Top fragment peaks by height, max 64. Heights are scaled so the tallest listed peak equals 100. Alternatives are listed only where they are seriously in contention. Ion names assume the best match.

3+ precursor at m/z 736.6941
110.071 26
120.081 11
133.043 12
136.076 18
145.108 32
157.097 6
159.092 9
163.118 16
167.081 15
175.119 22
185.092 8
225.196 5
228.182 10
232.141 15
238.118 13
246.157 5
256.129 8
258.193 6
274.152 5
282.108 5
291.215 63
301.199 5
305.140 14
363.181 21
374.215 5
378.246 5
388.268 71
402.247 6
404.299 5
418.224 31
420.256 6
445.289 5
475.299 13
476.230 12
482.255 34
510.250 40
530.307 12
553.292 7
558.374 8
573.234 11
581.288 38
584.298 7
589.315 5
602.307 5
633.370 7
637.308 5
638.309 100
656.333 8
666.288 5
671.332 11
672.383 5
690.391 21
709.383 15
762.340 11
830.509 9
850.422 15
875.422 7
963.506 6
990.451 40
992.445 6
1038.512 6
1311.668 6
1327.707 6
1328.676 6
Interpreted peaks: {"y1 +K(itraq4)": 291.215, "y2 +P": 388.268, "y3 +S": 475.299, "y5 +GT": 633.370, "y6 +G": 690.391, "y7 +C(cam)": 850.422, "y8 +L": 963.506, "y8 2+": 482.255, "b1 +(itraq4)-C(cam)": 305.140, "b2 +L": 418.224, "b4 +PS": 602.307, "b5 +C(cam)": 762.340, "b6 +L": 875.422, "b7 +D": 990.451, "y6-H2O": 672.383, "b4-H2O": 584.298, "PSA-H2O internal": 238.118, "PSA internal": 256.129, "PSC(cam)LD internal": 573.234, "imm(C(cam))": 133.043, "intact tag": 145.108}
Hits:
1) (itraq4)-C(cam)LPSC(cam)LDPSALC(cam)GGTSPK(itraq4) (confident)
Modifications: an iTRAQ 4-plex tag on the N-terminus, carbamidomethylation on C1, carbamidomethylation on C5, carbamidomethylation on C12 and an iTRAQ 4-plex tag on K18 | Elemental formula: C86[13C]6H154N24[15N]2O30S3 | Monoisotopic mass: 2207.0628 Da | Mass error: -1.1 ppm | Bond coverage: 13 of 17 | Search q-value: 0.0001 | Measured neutral mass: 2207.060 Da | Order taken from the database: P3-S4, P8-A10, G14-T15

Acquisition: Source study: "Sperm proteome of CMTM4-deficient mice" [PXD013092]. Derived from Mus musculus. Experimental condition: material: sperm; itraq mix: Cmtm4 knockout and wild type. Proteins were digested with trypsin. The data come from Q Exactive.